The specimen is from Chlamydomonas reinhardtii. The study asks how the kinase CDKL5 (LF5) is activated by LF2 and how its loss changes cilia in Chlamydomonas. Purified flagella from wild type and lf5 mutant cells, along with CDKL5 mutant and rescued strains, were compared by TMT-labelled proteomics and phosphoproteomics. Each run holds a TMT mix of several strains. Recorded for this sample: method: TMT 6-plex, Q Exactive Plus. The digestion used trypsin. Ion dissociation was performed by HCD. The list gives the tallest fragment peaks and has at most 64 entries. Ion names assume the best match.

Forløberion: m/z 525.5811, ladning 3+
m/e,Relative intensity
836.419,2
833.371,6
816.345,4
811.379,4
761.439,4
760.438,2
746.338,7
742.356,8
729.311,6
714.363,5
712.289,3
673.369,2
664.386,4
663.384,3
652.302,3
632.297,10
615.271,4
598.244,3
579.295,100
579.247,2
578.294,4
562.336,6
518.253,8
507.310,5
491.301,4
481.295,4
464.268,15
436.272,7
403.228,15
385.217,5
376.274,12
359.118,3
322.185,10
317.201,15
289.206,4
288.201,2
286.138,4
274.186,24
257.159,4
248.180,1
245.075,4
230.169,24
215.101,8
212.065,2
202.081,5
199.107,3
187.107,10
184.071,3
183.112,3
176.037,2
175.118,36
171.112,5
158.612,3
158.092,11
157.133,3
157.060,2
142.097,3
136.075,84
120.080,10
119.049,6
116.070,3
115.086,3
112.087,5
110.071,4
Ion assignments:
175.118: y1
274.186: y2
403.228: y3
518.253: y4
632.297: y5
746.338: y6
833.371: y7
317.201: b1
464.268: b2
579.295: b3
742.356: b4
158.092: y1-17
257.159: y2-17
385.217: y3-18
615.271: y5-17
729.311: y6-17
816.345: y7-17
811.379: b5-18
289.206: a1
436.272: a2
714.363: a4
184.071: SN-18 internal
202.081: SN internal
245.075: DE internal
359.118: NDE internal
112.087: imm(R-17)
120.080: imm(F)
136.075: imm(Y)
230.169: whole tag
Call: [+229.1629]-SFDYSNNDEVR
Certainty: 0.99
Alternatives: nothing close
Molecular formula: C64[13C]4H100N17[15N]O25; Precursor error: +0.2 ppm; Bonds covered: 10 of 10; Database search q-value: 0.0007; Source protein: Intraflagellar transport protein 172 (IFT172, Q5DM57); Protein positions: 236-246; Neutral mass: 1573.721 Da; Residues the ladder does not order: none